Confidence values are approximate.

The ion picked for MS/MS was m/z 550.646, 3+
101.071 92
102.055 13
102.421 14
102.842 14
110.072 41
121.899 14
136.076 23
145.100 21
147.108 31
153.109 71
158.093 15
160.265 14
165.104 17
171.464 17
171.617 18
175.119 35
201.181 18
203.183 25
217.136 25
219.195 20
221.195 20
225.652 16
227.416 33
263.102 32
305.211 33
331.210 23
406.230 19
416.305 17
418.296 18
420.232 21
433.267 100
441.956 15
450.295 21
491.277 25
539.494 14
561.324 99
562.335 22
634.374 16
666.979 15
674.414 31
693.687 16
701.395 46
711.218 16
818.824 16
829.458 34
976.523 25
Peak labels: 175.119 y_1 +R | 331.210 y_3 +GV | 701.395 y_6 +ELQ | 829.458 y_7 +Q | 976.523 y_8 +F | 433.267 b_1 +(itraq8)-Q | 561.324 b_2 +Q | 674.414 b_3 +L | 158.093 y_1-17 | 406.230 y_7-18^2 | 101.071 Q immonium | 102.055 E immonium | 305.211 intact tag
Top hit: (itraq8)-QQLFQELQGVR
Certainty: 0.99
Not ruled out: none in contention
Formula: C66[13C]7H120N21[15N]O21 | Monoisotopic mass: 1648.9204 Da | Explained intensity: 44% | Bond coverage: 7 of 10 | Observed mass: 1648.916 Da | Order not shown by the fragments: E6-Q8, G9-V10

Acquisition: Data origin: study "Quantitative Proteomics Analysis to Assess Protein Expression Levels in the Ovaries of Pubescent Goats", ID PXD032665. Sample from Capra hircus. Proteins were proteolysed with trypsin. Data acquired on Q Exactive HF.